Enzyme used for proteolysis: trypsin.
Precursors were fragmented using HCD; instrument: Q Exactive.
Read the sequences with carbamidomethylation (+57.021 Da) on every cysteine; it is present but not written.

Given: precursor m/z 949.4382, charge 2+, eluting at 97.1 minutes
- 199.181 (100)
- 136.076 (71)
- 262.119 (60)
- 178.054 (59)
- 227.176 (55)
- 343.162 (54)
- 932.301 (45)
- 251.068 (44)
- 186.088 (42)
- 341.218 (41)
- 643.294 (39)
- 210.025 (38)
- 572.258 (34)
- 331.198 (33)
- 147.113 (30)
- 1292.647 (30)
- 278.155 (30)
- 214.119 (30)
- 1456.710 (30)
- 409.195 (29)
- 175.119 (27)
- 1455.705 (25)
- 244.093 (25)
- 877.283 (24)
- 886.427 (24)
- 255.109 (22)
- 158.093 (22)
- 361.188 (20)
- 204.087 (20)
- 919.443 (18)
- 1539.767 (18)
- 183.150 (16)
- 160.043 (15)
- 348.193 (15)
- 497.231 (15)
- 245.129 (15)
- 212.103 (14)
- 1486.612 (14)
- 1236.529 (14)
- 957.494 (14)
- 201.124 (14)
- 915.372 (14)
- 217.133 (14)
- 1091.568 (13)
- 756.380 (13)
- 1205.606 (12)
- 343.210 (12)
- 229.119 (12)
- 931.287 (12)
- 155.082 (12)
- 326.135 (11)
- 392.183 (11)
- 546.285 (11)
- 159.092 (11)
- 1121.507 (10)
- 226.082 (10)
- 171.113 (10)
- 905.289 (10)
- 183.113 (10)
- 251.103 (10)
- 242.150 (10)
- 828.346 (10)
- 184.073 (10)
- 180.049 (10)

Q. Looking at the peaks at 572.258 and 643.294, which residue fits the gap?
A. For a gap of 71.036, the match is alanine (A), with residue mass 71.037.

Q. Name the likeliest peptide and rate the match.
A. LINASYDSDYLAYMMK
Conf.: very strong
Other possibilities: nothing close

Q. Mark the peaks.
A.
Imm-Y	136.08
y(1)	147.11
a(2)	199.18
b(2)	227.18
y(2)	278.16
b(3)	341.22
int YLA	348.19
int DYL	392.18
y(3)	409.20
y(4)	572.26
y(5)	643.29
y(6)	756.38
y(7)	919.44
y(9)	1121.51
y(10)	1236.53
y(12)	1486.61

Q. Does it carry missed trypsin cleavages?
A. None present.

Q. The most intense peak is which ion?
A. m/z 199.181 is identified as a(2), representing the first 2 residues (LI), charge 1+, minus CO.

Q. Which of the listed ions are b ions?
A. b2 and b3.

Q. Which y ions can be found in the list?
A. y1, y2, y3, y4, y5, y6, y7, y9, y10 and y12.